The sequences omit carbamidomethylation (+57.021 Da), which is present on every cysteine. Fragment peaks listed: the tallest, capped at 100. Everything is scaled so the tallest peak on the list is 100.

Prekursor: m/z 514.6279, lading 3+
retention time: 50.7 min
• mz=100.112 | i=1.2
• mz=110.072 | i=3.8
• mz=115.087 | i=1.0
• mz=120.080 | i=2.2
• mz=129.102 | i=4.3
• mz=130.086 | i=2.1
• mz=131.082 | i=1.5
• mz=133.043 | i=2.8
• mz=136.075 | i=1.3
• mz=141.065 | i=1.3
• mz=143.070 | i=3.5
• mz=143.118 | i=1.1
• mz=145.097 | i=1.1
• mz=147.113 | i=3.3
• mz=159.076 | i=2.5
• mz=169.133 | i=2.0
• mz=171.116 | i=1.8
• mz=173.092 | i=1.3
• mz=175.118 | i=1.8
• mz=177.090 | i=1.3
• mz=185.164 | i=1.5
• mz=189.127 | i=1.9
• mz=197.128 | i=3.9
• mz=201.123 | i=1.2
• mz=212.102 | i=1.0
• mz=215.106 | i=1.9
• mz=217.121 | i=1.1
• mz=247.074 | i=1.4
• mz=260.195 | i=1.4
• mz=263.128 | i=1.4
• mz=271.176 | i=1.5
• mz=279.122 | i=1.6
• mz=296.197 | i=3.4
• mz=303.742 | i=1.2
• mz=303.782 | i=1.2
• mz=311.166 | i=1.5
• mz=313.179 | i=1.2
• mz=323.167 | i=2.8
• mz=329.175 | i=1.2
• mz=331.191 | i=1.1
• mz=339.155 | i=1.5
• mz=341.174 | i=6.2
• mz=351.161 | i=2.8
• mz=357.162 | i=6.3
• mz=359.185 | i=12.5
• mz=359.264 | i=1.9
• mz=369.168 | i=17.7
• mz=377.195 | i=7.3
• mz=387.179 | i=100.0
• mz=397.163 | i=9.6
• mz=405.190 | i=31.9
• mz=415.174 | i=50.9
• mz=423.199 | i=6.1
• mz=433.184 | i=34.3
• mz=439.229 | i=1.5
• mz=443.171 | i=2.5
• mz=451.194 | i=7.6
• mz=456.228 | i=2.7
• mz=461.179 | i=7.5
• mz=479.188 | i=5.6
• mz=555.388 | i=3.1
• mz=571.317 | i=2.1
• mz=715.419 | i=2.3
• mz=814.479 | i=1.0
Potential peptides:
1) ASAGGLVTAVCPVVIK (confidence 90%)
Calculated mass: 1540.8647 Da
Backbone bonds with an ion: 7 of 15
Protein: BcDNA.GH08860 (Tps1, Q9Y119)
Neutral mass: 1540.862 Da
Stretches of unproven order: A1-S2, A3-A9, P12-V13
Matched peaks: 129.102 y(1)-H2O+; 130.086 y(1)-NH3+; 131.082 a(2)+; 133.043 imm(C(cam)); 141.065 b(2)-H2O+; 147.113 y(1)+; 159.076 b(2)+; 212.102 b(3)-H2O+; 260.195 y(2)+; 359.264 y(3)+; 439.229 b(6)-H2O+; 555.388 y(5)+; 715.419 y(6)+; 814.479 y(7)+

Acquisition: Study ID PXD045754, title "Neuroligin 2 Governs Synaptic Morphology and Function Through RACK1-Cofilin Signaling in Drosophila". The sample was prepared from Drosophila melanogaster. The study asks how Drosophila Neuroligin 2 (DNlg2) controls F-actin assembly at the neuromuscular junction. Mass spectrometry was used to find DNlg2-interacting proteins. One experiment used GFP-Trap pull-down of EGFP-tagged DNlg2 against a GFP-only control. The other used GST pull-downs of the extracellular and intracellular DNlg2 fragments incubated with adult fly head lysate. The sample: extract: affinity pull-down. The enzyme used for digestion was trypsin. Instrument used: Q Exactive. Fragmentation used: HCD.